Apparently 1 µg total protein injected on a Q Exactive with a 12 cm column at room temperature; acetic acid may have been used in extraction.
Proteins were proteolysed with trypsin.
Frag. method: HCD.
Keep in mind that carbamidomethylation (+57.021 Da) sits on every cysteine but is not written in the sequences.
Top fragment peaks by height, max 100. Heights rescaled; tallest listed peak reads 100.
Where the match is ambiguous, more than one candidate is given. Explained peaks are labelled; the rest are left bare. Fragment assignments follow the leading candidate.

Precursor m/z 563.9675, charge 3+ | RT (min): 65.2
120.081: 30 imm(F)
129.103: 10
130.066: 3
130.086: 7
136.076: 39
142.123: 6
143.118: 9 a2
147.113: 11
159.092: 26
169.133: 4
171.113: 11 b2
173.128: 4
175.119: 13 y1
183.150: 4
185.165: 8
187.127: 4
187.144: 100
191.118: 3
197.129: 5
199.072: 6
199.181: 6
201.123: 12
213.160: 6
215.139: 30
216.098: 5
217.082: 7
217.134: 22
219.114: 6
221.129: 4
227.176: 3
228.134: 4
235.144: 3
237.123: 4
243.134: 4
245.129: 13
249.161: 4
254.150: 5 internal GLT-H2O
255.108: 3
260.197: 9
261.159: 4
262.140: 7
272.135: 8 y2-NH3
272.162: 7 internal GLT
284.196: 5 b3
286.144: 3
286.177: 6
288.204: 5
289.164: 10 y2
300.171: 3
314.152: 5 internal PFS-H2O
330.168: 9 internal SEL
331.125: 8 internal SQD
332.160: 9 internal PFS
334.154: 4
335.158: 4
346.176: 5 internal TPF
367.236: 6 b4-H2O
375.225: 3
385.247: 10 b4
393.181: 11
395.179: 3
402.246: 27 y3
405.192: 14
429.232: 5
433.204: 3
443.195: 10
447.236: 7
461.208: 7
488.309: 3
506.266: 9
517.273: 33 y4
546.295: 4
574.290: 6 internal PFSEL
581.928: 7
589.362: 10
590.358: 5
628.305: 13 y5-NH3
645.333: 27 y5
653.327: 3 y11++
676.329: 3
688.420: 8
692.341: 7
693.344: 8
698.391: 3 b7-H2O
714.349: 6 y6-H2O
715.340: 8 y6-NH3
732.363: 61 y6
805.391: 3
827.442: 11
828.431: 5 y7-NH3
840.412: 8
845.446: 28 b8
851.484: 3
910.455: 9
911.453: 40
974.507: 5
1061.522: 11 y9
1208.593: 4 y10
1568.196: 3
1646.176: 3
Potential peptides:
* LGLTPFSELSQDINR - near certain
Chemical formula: C74H120N20O25; Monoisotopic mass: 1688.8733 Da; Error: +4.3 ppm; Bond coverage: 12 of 14; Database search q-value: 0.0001; Order taken from the database: L1-G2, S7-E8
Looks chimeric with: TIAFWLMDK (2+, m/z 562.80): y1 147.113, b2 215.139, y2 262.140, b3 286.177, y3 393.181, y4 506.266, y5 692.341, y7 910.455